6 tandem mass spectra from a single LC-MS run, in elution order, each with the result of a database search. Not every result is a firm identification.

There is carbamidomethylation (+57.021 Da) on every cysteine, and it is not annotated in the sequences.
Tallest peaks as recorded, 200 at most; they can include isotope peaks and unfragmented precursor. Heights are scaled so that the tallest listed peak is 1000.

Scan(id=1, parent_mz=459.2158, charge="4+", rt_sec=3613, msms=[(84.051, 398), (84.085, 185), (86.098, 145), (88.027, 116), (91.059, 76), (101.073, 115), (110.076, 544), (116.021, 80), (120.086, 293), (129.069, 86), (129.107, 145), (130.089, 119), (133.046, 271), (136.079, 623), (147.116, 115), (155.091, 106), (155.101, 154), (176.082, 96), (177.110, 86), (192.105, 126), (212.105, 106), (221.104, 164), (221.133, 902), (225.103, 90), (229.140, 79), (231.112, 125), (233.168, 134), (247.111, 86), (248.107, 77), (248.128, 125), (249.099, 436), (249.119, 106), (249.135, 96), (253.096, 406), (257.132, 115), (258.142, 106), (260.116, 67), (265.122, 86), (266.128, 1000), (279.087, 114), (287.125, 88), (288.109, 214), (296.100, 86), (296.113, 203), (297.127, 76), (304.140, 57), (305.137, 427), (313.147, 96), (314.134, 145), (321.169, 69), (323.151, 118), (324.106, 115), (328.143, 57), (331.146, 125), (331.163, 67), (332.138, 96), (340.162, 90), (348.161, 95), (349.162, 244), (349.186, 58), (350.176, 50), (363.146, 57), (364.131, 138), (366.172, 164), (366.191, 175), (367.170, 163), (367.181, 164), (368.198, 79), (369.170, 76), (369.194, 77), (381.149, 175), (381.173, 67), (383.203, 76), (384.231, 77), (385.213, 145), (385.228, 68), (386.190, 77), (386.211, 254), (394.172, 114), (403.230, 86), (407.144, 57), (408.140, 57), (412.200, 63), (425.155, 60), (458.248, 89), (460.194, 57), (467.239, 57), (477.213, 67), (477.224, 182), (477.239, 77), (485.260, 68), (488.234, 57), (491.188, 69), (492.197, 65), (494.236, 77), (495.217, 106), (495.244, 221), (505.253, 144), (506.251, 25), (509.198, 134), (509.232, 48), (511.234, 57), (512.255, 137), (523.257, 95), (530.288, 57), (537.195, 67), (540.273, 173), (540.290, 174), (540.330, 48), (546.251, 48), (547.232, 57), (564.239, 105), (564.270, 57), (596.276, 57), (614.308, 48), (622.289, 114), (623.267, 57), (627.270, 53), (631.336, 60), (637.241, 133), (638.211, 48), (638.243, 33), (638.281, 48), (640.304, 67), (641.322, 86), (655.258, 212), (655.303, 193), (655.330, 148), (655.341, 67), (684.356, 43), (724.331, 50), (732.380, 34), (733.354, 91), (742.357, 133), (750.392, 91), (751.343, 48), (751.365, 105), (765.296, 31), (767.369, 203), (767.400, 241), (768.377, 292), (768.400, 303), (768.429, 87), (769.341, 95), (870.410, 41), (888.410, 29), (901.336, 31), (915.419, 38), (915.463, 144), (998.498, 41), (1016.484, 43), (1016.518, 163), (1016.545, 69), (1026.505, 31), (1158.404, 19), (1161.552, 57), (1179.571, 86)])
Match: HQTQCYTFLDHQQK [good, 90%]
Intensity explained: 23% | Neutral mass: 1832.834 Da
Ions assigned: y1 = 147.116, y3 = 403.230, y4 = 540.290, y5 = 655.303, y6 = 768.400, y7 = 915.463, y8 = 1016.518, y9 = 1179.571, b2 = 266.128, b3 = 367.170, b5 = 655.258, y2-NH3 = 258.142, y4-NH3 = 523.257, y5-NH3 = 638.281, y6-H2O = 750.392, y6-NH3 = 751.365, y8-H2O = 998.498, y9-H2O = 1161.552, b2-NH3 = 249.099, b3-H2O = 349.162, b4-H2O = 477.224, b5-H2O = 637.241, a5 = 627.270, int(DHQ) = 381.149, int(LDHQ) = 494.236, immonium L/I = 86.098, b5-H2O M+1 = 638.243

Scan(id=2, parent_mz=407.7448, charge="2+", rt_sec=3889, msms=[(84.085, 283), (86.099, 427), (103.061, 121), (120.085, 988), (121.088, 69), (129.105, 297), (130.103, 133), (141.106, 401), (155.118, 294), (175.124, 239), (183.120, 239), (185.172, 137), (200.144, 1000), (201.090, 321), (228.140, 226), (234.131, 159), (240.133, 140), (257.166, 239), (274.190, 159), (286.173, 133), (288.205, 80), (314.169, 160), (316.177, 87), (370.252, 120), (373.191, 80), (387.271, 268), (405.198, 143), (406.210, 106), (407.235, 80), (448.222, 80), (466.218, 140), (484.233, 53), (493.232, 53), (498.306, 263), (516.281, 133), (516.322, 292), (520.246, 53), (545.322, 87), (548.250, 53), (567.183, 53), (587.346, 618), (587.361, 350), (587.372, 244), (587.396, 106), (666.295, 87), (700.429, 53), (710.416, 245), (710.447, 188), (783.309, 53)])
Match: NIAEIVR [good, 95%]
Intensity explained: 17% | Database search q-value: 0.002 | Neutral mass: 813.475 Da
Ions assigned: y2 = 274.190, y3 = 387.271, y4 = 516.322, y5 = 587.346, y6 = 700.429, y3-NH3 = 370.252, y4-H2O = 498.306

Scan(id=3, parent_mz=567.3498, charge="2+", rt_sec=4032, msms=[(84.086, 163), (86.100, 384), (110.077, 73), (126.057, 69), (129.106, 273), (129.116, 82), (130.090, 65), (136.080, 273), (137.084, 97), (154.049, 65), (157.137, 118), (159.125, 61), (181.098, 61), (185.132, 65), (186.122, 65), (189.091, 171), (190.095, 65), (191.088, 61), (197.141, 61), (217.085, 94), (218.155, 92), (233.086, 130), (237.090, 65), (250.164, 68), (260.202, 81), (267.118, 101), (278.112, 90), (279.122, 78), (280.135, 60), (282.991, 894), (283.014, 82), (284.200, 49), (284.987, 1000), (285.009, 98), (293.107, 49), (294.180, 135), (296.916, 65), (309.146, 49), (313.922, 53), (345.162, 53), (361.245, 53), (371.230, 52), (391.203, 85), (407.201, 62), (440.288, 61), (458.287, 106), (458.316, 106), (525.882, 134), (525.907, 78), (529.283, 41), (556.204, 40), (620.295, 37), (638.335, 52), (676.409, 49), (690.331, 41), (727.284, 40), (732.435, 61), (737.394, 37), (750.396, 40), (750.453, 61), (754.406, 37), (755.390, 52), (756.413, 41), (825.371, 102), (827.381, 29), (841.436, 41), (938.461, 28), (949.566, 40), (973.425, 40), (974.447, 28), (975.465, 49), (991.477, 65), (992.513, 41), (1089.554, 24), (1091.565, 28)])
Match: no reliable match
Neutral mass: 1132.685 Da

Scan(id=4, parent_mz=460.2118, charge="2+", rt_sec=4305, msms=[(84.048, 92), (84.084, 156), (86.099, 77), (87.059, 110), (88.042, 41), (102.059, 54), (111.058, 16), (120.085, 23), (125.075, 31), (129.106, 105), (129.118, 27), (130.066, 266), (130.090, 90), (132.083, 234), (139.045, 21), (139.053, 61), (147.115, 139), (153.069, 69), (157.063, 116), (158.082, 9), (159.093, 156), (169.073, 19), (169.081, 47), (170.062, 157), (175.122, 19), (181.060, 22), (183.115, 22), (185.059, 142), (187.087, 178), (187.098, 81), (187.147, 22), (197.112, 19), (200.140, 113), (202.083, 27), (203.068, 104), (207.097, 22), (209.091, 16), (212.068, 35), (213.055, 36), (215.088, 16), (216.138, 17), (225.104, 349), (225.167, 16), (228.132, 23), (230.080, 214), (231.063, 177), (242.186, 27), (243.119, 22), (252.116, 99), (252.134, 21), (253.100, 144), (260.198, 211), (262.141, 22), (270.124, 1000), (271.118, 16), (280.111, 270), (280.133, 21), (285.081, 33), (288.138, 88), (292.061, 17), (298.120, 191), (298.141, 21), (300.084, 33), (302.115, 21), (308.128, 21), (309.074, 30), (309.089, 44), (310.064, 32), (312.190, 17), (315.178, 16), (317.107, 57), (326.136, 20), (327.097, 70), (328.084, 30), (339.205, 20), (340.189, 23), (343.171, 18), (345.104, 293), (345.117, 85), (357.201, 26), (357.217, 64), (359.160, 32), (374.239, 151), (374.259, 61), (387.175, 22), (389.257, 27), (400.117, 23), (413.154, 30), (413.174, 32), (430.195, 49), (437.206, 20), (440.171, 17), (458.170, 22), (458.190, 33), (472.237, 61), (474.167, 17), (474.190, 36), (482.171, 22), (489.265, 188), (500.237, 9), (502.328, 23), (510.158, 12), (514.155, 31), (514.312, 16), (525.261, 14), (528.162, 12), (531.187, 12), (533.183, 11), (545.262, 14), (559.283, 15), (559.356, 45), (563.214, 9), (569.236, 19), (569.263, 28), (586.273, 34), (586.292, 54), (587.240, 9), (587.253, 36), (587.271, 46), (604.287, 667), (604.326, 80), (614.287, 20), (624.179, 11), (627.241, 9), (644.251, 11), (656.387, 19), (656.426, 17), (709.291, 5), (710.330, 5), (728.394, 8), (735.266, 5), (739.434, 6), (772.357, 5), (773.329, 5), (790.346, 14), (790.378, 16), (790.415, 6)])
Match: EWDDNLK [good, 85%]
Intensity explained: 28% | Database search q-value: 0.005 | Neutral mass: 918.409 Da
Ions assigned: y1 = 147.115, y2 = 260.198, y3 = 374.239, y4 = 489.265, y5 = 604.287, y6 = 790.378, y2-H2O = 242.186, y3-NH3 = 357.217, y4-NH3 = 472.237, y5-H2O = 586.292, y5-NH3 = 587.271, y6-H2O = 772.357, y6-NH3²⁺ = 387.175, b2-H2O = 298.120, b3-H2O = 413.154, b4-H2O = 528.162, a2 = 288.138, int(DDN) = 345.104, int(DDNL) = 458.190, int(WDDN) = 531.187, immonium L/I = 86.099, immonium W = 159.093

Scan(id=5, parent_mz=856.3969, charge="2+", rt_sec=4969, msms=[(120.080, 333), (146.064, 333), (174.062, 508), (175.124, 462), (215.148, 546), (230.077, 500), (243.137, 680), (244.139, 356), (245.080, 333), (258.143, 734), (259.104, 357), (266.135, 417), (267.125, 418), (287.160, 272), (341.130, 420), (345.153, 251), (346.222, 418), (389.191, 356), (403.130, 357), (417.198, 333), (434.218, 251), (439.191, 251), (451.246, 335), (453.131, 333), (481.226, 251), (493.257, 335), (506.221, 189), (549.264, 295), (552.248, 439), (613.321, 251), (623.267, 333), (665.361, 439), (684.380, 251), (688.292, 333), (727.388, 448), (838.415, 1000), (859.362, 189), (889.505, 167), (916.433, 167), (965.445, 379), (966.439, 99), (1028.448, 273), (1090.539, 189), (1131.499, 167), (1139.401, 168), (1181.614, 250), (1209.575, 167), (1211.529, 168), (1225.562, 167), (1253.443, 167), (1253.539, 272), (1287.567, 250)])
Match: unassigned
Neutral mass: 1710.779 Da

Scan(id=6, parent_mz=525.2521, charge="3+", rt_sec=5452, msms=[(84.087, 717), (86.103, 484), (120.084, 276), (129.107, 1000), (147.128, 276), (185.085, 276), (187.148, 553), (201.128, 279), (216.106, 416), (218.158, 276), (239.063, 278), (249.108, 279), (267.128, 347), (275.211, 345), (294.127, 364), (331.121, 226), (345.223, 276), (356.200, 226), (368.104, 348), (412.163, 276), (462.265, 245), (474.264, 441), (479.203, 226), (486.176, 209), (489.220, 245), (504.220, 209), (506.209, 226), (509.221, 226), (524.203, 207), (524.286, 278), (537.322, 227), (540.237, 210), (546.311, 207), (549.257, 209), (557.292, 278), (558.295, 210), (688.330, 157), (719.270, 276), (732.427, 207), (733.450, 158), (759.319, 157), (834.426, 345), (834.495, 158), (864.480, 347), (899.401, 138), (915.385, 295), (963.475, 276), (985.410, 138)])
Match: no confident match
Neutral mass: 1572.734 Da

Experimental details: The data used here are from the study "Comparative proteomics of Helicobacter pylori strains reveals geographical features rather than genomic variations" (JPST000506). Experimental condition: organism: Helicobacter pylori. Enzyme used for proteolysis: trypsin.